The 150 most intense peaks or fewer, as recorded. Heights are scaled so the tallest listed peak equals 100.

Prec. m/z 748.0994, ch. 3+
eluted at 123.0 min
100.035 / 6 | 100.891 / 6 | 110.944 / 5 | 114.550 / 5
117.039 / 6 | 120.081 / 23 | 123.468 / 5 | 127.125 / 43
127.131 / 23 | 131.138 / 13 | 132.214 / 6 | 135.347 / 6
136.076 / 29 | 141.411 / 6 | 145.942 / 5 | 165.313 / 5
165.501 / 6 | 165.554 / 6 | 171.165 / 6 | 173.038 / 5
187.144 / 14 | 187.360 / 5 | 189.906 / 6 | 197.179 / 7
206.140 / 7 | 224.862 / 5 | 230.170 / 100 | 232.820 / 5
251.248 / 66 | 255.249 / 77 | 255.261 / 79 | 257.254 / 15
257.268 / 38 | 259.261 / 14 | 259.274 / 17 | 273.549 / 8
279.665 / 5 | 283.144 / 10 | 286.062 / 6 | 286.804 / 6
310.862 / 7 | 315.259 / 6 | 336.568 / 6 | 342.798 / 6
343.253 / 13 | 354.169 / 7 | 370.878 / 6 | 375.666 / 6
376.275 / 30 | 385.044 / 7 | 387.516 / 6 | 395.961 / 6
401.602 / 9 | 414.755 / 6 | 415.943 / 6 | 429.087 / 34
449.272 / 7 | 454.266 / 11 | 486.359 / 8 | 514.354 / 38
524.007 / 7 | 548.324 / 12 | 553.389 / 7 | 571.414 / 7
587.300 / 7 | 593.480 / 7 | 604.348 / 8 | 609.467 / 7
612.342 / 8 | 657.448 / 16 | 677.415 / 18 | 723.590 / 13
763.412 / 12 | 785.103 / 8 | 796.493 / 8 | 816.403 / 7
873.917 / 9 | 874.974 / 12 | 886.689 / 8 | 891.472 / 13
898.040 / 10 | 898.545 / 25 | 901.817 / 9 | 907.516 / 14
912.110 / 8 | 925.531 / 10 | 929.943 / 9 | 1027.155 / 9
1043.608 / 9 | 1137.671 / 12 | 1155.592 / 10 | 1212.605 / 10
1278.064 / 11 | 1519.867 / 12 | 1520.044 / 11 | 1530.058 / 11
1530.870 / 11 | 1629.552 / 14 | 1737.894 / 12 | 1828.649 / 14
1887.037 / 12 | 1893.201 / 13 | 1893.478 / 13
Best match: K[TMT6plex]GVYFTLVTLQSQGDK[TMT6plex]
Confidence: probable, 90%
Mods: a TMT 6/10/11-plex tag on K1 and a TMT 6/10/11-plex tag on K16
Calculated mass: 2241.2775 Da
Share of listed intensity explained: 29%
Bonds covered: 7 of 15
Precursor neutral mass: 2241.276 Da
Order not fixed by the main ion series: K1-V3, F5-T6, L7-L10, S12-Q13, G14-D15
Explained peaks: tag ion (230.170), reporter ion (127.125), b3+ (514.354), y1+ (376.275), imm(Y) (136.076), imm(F) (120.081), reporter ion (127.131), b4+ (677.415), b6-H2O+ (907.516), y6+ (891.472), reporter ion (131.138), y5+ (763.412), y3+ (548.324), b6-H2O++ (454.266), b6+ (925.531), a3+ (486.359)

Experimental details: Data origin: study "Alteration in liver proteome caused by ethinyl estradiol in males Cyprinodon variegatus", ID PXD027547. Derived from Cyprinodon variegatus. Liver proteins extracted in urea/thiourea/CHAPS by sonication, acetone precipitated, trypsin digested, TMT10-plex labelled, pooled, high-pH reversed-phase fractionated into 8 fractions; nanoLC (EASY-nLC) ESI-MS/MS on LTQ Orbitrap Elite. Sample details: run type: fraction series; material: liver; sex: male; TMT mix: 5 ethinyl estradiol 100 ng/L pools and 5 solvent control (DMSO) pools; time: 7 days exposure. Digestion enzyme: trypsin. Acquisition instrument: LTQ Orbitrap Elite.